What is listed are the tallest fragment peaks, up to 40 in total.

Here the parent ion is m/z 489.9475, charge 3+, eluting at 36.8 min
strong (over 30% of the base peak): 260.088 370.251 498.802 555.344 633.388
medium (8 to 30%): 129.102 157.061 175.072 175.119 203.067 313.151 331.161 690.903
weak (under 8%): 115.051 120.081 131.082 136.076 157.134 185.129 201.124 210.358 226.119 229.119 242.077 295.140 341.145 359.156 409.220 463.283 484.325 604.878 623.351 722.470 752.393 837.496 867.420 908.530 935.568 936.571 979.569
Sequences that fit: {"SDGVIAADVRPLVR": "high"}
Theoretical neutral mass: 1466.8205 Da
Error: +0.1 ppm
Matched intensity: 79%
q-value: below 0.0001
Protein's organism: Cupriavidus necator
Measured neutral mass: 1466.821 Da
Peak assignments: 157.134 internal-IA-28; 175.072 a2; 175.119 y1; 185.129 internal-IA; 203.067 b2; 242.077 b3-18; 260.088 b3; 331.161 a4; 341.145 b4-18; 359.156 b4; 370.251 y6^2+; 463.283 y8^2+; 484.325 y4; 498.802 y9^2+; 555.344 y10^2+; 604.878 y11^2+; 633.388 y12^2+; 690.903 y13^2+; 722.470 y6-17; 837.496 y7-17; 908.530 y8-17; 979.569 y9-17
Looks chimeric with: LDETISFR, charge 2, m/z 490.76; its peaks: 229.119 b2; 409.220 y3; 623.351 y5; 752.393 y6; 867.420 y7

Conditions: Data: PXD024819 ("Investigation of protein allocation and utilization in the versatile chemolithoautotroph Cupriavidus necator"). The sample analysed here came from Cupriavidus necator H16. Digestion enzyme: trypsin. These are HCD spectra acquired on Q Exactive HF.